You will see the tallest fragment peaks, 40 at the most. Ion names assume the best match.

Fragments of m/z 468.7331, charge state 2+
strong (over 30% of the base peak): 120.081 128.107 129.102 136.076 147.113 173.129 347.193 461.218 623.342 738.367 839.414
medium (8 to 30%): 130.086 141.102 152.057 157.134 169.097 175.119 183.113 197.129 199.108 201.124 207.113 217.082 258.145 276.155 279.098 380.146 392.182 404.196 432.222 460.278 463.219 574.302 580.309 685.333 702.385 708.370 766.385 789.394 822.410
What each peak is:
120.081  imm(F)
129.102  y1-18
461.218  y4
147.113  y1
207.113  a2
574.302  y5
130.086  y1-17
789.394  y7
404.196  y3
685.333  y6-17
Peptide candidates:
1) FSQIGPC[Carbamidomethyl]K	0.99
Molecular formula: C41H65N11O12S
Error: -2.0 ppm
Intensity explained: 33%
Backbone bonds with an ion: 5 of 7
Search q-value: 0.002
Cleavage: one end was not made by the enzyme
Order not shown by the fragments: S2-Q3, P6-C7

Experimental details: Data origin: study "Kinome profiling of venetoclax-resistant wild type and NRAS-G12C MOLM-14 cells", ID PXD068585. Sample organism: Homo sapiens. The study asks how acute myeloid leukemia cells become resistant to venetoclax and gilteritinib, with RAS pathway stimulation as the suspected cause. Kinome profiling by multiplexed kinase inhibitor bead enrichment compared MOLM-14 cells with wild type or G12C-mutant NRAS, either treatment-naive or venetoclax resistant. Recorded for this sample: strain: MOLM-14; material: cells; genotype: NRAS G12C; extract: multiplexed kinase inhibitor bead enrichment. Digestion protease: trypsin. The instrument in this experiment was Q Exactive HF; ions were fragmented by HCD.